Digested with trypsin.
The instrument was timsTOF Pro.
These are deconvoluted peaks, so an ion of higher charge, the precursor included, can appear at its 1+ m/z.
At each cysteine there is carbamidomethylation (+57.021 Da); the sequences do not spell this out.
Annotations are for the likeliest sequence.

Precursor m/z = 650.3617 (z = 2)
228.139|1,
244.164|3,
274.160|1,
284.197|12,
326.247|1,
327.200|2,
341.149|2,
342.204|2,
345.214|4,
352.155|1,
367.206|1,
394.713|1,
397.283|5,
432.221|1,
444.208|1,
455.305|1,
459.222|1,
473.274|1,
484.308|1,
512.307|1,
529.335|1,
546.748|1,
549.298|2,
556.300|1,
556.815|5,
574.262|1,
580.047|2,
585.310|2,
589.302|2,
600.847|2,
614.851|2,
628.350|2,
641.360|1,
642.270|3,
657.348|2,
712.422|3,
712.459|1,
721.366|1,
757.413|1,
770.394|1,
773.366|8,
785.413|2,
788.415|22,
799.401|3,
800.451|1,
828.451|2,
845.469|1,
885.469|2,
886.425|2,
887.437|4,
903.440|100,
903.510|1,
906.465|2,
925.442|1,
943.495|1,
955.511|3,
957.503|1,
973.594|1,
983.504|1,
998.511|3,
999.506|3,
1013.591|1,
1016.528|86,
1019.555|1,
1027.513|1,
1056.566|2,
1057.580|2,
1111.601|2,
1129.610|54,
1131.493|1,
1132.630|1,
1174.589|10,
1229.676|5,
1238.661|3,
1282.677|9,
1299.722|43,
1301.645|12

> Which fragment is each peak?
y2: 244.16
y3: 345.21
y4: 473.27
y6: 788.42
y6(2+): 394.71
y7: 903.44
y8: 1016.53
y9: 1129.61
y10(2+): 614.85
b3: 284.20
b4: 397.28
b5: 512.31
b6: 712.42
b8: 955.51
b9: 1056.57
y3-H2O: 327.20
y6-H2O: 770.39
y7-NH3: 886.43
y8-H2O: 998.51
y8-NH3: 999.51
y9-H2O: 1111.60
y9-H2O(2+): 556.30
precursor-H2O(2+): 641.36
precursor: 1299.72
internal-VLI: 326.25
internal-LID: 342.20
internal-K(+72.02)DQ: 444.21

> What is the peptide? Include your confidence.
AVLIDK(+72.02)DQTPK
Probability: 0.90

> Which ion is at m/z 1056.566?
The identity of the m/z 1056.566 peak is b9: the first 9 residues (AVLIDKDQT), charge 1+.